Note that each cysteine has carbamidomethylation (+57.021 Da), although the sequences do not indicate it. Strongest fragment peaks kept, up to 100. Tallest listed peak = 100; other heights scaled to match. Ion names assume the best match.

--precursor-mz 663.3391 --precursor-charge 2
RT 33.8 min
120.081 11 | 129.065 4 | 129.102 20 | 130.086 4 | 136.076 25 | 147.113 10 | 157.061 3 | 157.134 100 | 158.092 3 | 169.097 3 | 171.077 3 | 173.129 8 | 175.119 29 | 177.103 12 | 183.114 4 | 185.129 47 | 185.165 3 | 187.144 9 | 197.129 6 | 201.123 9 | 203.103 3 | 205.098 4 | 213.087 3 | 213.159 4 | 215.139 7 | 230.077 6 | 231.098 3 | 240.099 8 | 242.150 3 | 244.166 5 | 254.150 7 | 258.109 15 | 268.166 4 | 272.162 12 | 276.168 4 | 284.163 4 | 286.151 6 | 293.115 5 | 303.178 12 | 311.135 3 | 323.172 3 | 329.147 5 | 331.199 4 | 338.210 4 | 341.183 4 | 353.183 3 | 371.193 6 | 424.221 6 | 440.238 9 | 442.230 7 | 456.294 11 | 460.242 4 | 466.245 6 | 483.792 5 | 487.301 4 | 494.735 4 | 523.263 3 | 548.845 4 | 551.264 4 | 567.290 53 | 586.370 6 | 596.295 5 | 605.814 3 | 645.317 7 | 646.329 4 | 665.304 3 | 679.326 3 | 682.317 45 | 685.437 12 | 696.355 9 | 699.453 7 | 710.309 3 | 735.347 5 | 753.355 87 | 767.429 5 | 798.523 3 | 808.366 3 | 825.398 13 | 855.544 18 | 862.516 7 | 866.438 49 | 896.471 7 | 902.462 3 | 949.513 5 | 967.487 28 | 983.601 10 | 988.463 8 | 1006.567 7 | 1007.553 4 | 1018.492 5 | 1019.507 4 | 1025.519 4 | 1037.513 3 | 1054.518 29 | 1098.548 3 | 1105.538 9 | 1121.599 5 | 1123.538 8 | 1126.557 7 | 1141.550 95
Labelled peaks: 175.119 is y1 | 303.178 is y2 | 466.245 is y3 | 567.290 is y4 | 682.317 is y5 | 753.355 is y6 | 866.438 is y7 | 967.487 is y8 | 1054.518 is y9 | 1141.550 is y10 | 185.129 is b2 | 272.162 is b3 | 460.242 is b5 | 158.092 is y1-NH3 | 286.151 is y2-NH3 | 735.347 is y6-H2O | 1123.538 is y10-H2O | 254.150 is b3-H2O | 341.183 is b4-H2O | 442.230 is b5-H2O | 157.134 is a2 | 244.166 is a3 | 173.129 is int(IS-CO) | 183.114 is int(IS-H2O) | 187.144 is int(TL-CO) | 197.129 is int(TL-H2O) | 201.123 is int(IS) | 215.139 is int(TL) | 136.076 is immonium Y
Best match: AISSTLADTYQR - 99%
Modifications: none
Elemental formula: C56H92N16O21
Theoretical neutral mass: 1324.6623 Da
Precursor mass error: +1.0 ppm
Specificity: one end was not made by the enzyme
Residues the ladder does not order: A1-I2

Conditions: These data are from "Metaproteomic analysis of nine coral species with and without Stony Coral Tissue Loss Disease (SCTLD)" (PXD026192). Recorded for this sample: organism: Dichocoenia stokesii; material: coral nubbin (tissue with skeleton). Digested with trypsin. The instrument was Orbitrap Fusion Lumos.